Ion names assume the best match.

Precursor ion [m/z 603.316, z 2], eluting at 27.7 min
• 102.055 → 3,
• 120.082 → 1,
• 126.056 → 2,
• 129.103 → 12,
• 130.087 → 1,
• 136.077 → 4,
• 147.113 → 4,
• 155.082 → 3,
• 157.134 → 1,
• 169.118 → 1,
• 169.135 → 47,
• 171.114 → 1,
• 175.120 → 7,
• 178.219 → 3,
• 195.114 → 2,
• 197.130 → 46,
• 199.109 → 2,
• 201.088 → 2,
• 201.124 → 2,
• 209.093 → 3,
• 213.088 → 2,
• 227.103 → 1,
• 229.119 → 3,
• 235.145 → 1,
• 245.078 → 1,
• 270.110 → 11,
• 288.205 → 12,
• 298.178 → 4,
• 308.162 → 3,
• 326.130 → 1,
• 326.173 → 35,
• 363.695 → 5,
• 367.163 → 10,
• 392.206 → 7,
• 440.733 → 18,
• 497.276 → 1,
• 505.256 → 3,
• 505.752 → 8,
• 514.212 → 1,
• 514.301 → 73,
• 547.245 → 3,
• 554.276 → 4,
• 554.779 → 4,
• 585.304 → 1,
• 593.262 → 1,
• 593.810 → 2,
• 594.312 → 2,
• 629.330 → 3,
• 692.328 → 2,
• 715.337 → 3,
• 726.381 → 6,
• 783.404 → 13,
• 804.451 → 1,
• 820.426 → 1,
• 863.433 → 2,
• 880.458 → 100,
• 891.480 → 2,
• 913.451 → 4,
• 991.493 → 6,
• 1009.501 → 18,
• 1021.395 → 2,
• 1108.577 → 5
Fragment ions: 175.120 -> y1; 288.205 -> y2; 514.301 -> y4; 629.330 -> y5; 726.381 -> y6; 363.695 -> y6++; 783.404 -> y7; 392.206 -> y7++; 880.458 -> y8; 440.733 -> y8++; 1009.501 -> y9; 505.256 -> y9++; 1108.577 -> y10; 197.130 -> b2; 326.173 -> b3; 692.328 -> b7; 497.276 -> y4-NH3; 863.433 -> y8-NH3; 991.493 -> y9-H2O; 308.162 -> b3-H2O; 169.135 -> a2; 298.178 -> a3; 594.312 -> precursor-H2O++; 155.082 -> int(PG); 199.109 -> int(EP-CO); 201.124 -> int(VE-CO); 209.093 -> int(EP-H2O); 213.088 -> int(PD); 227.103 -> int(EP); 229.119 -> int(VE); 270.110 -> int(GPD); 367.163 -> int(PGPD); 593.262 -> int(PGPDPE); 102.055 -> E immonium
Ranking:
* PVEPGPDPELR [0.99]
Molecular formula: C53H84N14O18
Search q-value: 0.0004
Measured neutral mass: 1204.617 Da
Order not fixed by the main ion series: P8-E9

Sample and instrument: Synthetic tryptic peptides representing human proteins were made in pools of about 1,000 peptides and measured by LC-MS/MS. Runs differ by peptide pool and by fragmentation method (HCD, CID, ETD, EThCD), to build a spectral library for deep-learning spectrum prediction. Recorded for this sample: run type: standard; material: synthetic tryptic peptide pool. MS/MS on Orbitrap Fusion ETD, fragmentation by HCD. The peptides are synthetic standards.